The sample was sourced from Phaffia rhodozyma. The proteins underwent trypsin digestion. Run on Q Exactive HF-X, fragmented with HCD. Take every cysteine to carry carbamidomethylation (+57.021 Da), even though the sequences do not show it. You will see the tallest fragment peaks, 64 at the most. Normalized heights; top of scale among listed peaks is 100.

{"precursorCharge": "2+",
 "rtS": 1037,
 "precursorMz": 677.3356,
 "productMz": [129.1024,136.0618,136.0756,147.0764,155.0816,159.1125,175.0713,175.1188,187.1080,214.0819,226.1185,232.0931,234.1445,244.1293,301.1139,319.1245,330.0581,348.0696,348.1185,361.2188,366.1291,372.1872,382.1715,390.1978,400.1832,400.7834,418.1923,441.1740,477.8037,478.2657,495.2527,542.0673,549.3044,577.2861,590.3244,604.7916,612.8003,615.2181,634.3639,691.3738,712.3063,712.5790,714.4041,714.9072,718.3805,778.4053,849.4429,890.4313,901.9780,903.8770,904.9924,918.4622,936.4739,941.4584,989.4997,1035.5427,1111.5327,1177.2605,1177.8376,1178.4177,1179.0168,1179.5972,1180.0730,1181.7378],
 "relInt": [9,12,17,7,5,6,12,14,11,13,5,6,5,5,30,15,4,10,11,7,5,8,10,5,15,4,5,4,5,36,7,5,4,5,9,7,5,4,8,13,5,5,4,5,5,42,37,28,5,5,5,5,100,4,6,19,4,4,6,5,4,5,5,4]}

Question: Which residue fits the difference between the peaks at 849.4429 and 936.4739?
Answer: The separation is 87.0310, consistent with serine (S) at residue mass 87.0320.

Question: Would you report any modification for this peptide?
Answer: Nope.

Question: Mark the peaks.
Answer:
m/z 147.0764: a_2
m/z 159.1125: internal SV-CO
m/z 175.0713: b_2
m/z 175.1188: y_1
m/z 187.1080: internal SV
m/z 214.0819: b_3-H2O
m/z 226.1185: internal GSV-H2O
m/z 232.0931: b_3
m/z 244.1293: internal GSV
m/z 301.1139: b_4-H2O
m/z 319.1245: b_4
m/z 361.2188: y_3
m/z 390.1978: a_5
m/z 400.1832: b_5-H2O
m/z 418.1923: b_5
m/z 590.3244: y_5
m/z 691.3738: y_6
m/z 778.4053: y_7
m/z 849.4429: y_8
m/z 918.4622: y_9-H2O
m/z 936.4739: y_9
m/z 1035.5427: y_10
m/z 1179.5972: y_12

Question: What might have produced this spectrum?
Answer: SSGSVSASTTQSVR (99%)